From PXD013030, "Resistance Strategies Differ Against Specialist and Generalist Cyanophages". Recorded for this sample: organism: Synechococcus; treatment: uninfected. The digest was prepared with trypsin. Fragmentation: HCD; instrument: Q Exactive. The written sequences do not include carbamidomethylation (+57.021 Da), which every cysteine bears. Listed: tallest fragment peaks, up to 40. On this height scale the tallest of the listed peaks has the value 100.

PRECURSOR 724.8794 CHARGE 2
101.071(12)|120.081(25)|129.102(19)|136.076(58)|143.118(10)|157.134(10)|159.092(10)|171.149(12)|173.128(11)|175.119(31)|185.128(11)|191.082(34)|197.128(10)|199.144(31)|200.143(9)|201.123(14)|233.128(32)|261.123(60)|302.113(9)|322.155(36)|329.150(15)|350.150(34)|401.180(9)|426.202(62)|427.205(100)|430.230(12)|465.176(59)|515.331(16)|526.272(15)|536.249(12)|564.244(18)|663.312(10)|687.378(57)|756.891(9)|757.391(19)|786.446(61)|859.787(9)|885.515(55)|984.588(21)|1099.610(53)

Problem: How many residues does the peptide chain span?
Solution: Residues: 12.

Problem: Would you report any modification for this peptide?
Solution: No modifications to list.

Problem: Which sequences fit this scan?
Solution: {"YWDVVVGDQVIR": "99%"}

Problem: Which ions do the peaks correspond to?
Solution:
  101.071 immonium Q
  136.076 immonium Y
  159.092 immonium W
  171.149 int(VV-CO)
  175.119 y1
  199.144 int(VV)
  302.113 int(WD)
  322.155 a2
  350.150 b2
  401.180 int(WDV)
  465.176 b3
  515.331 y4
  536.249 a4
  564.244 b4
  663.312 b5
  687.378 y6
  786.446 y7
  885.515 y8
  984.588 y9
  1099.610 y10

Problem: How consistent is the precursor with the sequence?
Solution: The theoretical m/z is 724.8803, which gives an error of -1.2 ppm.

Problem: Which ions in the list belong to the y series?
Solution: y1, y4, y6, y7, y8, y9 and y10.

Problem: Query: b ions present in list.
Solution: b2, b3, b4 and b5.

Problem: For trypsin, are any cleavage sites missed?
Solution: No missed cleavages.